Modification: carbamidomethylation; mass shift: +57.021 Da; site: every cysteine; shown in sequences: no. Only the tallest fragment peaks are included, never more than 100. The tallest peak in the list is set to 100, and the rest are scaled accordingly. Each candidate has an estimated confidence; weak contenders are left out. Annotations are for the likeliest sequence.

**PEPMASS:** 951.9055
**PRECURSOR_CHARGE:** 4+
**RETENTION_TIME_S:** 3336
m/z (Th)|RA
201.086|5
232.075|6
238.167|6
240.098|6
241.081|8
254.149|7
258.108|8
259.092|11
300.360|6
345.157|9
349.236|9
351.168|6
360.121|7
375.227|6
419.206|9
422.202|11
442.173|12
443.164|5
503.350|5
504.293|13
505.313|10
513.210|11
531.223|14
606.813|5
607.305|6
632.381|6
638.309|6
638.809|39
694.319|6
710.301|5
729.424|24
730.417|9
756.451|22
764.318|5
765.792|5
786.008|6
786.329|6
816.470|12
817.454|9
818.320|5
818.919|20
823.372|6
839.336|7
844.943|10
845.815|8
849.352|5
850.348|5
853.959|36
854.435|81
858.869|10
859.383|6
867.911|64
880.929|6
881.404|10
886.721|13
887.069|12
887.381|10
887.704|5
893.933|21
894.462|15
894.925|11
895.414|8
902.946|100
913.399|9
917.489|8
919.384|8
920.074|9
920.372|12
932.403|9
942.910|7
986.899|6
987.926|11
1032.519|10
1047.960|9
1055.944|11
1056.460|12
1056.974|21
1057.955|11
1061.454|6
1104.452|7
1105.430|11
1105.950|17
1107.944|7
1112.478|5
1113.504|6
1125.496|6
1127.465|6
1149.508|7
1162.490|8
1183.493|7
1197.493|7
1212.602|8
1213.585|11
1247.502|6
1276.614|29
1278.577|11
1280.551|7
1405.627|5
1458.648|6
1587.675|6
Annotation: y12^2 (638.809), y12 (1276.614), y7 (729.424), b4 (504.293), b11-98 (1213.585), y18-17^2 (987.926), y16-18^2 (858.869), y10 (1032.519), y17^2 (932.403), y9 (917.489), y12-64 (1212.602), y16-17^2 (859.383), b11-98^2 (607.305), y15-18^2 (823.372), b9 (1125.496), y13-18^2 (694.319), y3 (375.227), y22^2 (1247.502), y2 (238.167), y13 (1405.627)
Best hit: IK(+4.03)EEPVS(+79.97)EEGEEDEEQEAEEEPM(+15.99)DTSPSGLHSK(+4.03)
Confidence in the match: 90%
Molecular formula: C151H227[2H]8N38O72PS
Calculated monoisotopic mass: 3803.5856 Da
Mass error: +1.9 ppm
Explained intensity: 19%
Cleavages seen: 11 of 32
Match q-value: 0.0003
Protein match: DNA-directed RNA polymerase III subunit RPC5 (POLR3E, Q9NVU0)
Protein positions: 497-529
Taxon: Homo sapiens
Order taken from the database: I1-E4, P5-E9, G10-E11, E12-Q16, E17-E20, P22-M23, T25-S26, P27-L30, S32-K33

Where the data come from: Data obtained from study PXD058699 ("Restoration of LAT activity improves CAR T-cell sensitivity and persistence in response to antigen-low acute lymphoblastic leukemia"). The biological source of the sample is Homo sapiens. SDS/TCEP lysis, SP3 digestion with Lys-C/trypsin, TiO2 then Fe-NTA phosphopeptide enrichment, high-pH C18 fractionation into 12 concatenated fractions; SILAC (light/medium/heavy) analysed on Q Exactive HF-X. For digestion, trypsin was used. Instrument: Q Exactive HF-X (fragmentation by HCD).